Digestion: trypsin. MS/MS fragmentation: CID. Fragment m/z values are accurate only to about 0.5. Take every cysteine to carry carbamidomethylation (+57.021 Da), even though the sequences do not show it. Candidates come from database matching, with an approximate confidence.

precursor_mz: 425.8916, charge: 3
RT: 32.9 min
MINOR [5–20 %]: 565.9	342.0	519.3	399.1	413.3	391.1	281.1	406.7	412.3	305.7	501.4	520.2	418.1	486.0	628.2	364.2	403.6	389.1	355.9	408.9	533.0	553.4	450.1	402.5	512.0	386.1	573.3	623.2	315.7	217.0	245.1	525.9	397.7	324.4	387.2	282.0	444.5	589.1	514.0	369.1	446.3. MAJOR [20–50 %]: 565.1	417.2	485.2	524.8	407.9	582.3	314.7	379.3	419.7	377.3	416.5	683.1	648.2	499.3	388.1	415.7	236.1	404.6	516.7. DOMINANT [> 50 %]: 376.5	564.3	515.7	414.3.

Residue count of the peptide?
10 residues long.

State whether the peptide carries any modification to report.
No modification to report.

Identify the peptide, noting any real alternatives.
- KQEIEEMLQK (good, 95%)

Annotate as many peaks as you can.
314.7  b(5)++
379.3  b(6)++
386.1  b(3)+
388.1  y(3)+
499.3  b(4)+
519.3  y(4)+
628.2  b(5)+
648.2  y(5)+

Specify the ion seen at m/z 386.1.
The signal at m/z 386.1 is annotated b(3)+: the first 3 residues (KQE), charge 1+.

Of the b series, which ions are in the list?
b3, b4, b5 and b6.

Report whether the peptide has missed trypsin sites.
Total missed: 1 (after K1).